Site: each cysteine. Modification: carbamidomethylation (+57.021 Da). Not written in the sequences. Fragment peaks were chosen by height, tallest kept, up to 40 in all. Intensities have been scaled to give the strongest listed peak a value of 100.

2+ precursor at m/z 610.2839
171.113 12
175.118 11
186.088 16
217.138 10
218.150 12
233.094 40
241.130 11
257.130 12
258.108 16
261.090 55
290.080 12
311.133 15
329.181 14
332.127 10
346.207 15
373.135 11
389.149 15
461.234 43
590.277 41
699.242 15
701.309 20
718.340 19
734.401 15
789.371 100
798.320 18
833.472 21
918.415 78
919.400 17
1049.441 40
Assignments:
y2+ +AK	218.150
y3+ +Q	346.207
y4+ +D	461.234
y5+ +E	590.277
y6+ +Q	718.340
y7+ +A	789.371
y8+ +E	918.415
y9+ +M	1049.441
b2+ +GL	171.113
y3-NH3+	329.181
y6-NH3+	701.309
int ME-CO	233.094
int QE	258.108
int ME	261.090
int MEA	332.127
int QED	373.135
Rank 1: GLMEAQEDQAK
Probability: 99%
Modified residues: none | Elemental formula: C49H82N14O20S | Precursor error: -1.5 ppm | Intensity explained: 74% | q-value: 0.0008

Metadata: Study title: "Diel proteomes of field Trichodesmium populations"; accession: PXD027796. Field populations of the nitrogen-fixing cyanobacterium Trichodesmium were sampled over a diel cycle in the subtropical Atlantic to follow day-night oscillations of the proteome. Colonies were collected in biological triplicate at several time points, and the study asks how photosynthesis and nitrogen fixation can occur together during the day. Experimental condition: organism: Trichodesmium; material: colonies of mixed morphology; setting: open ocean surface, subtropical Atlantic; extract: SDS protein extract, tryptic digest. Enzymatic digestion was performed using trypsin. Instrument of acquisition: Q Exactive HF.